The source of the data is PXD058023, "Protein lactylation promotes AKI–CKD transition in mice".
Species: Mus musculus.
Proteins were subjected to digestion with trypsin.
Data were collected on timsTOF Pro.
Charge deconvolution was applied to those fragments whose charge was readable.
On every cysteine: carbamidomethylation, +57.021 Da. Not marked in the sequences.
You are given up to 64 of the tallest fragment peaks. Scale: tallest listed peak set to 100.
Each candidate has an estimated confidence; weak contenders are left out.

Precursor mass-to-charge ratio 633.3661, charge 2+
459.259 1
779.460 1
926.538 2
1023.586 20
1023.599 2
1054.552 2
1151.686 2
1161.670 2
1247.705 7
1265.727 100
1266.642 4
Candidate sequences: {"NKPFK[hydroxyisobutyryl]FTLGK": "very low, 30%", "NKPFKFTLGK[hydroxyisobutyryl]": "very low, 5%"}
Observed mass: 1264.718 Da
Annotated peaks (top candidate): 779.460: y6 | 926.538: y7 | 1023.586: y8 | 1151.686: y9 | 1265.727: prec